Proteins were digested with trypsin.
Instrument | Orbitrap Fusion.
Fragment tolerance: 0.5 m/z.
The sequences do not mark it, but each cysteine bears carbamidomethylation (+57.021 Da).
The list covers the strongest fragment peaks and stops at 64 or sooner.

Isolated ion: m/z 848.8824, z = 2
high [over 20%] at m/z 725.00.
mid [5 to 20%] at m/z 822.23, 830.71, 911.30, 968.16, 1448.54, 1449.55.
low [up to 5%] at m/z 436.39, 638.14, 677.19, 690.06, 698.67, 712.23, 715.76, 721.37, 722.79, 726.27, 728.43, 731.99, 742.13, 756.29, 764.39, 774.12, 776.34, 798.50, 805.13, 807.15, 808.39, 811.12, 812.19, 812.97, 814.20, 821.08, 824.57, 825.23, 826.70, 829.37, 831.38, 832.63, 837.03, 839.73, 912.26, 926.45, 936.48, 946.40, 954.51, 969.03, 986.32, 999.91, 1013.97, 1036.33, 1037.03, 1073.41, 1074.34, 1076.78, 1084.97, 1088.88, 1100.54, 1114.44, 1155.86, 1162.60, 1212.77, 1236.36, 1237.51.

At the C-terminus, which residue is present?
Lysine (K)

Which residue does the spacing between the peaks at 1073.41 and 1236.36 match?
With a residue mass of 163.06, tyrosine (Y) matches the gap of 162.95.

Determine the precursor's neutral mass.
Using (m/z − 1.00728) × 2, the mass is 1695.750 Da.

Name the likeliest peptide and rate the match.
TFPDYFDVFESMAK, probability 99%

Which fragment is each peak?
y6+ at 712.23, y12-H2O++ at 715.76, y12++ at 725.00, parent-H2O++ at 839.73, y9+ at 1073.41, y9+ isotope at 1074.34, y10+ at 1236.36, y10+ isotope at 1237.51, y12+ at 1448.54, y12+ isotope at 1449.55